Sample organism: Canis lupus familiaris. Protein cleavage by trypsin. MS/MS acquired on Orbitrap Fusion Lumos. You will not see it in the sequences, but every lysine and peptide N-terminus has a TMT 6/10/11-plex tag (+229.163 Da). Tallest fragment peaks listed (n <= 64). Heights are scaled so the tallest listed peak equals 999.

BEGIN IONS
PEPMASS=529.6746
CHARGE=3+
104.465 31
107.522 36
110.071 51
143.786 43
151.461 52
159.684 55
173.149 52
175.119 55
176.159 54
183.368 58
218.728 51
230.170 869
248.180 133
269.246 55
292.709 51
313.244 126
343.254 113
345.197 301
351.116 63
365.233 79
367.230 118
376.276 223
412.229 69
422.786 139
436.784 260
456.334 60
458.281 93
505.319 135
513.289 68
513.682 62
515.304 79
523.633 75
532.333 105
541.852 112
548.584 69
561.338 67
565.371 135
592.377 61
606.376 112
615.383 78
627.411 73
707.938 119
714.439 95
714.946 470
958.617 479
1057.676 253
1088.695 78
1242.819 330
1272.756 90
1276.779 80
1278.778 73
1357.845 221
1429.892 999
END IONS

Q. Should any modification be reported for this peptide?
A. Modifications to report: none.

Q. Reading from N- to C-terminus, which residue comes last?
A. The residue is lysine (K).

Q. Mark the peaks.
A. 230.170 is tag ion, 345.197 is b(1), 376.276 is y(1), 436.784 is b(4)^2+, 458.281 is b(2), 505.319 is y(2), 515.304 is b(3), 541.852 is b(6)^2+, 565.371 is y(6)^2+, 606.376 is b(7)^2+, 1242.819 is y(7)

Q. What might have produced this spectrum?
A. {"DIGKPIEK": 0.99}

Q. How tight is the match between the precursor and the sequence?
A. The m/z should be 529.6743 in theory, so the error is +0.5 ppm.

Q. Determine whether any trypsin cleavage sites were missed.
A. Zero.

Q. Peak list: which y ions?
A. y1, y2, y6 and y7.

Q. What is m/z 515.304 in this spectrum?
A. The ion b(3) gives the peak at m/z 515.304; it corresponds to the first 3 residues (DIG), charge 1+.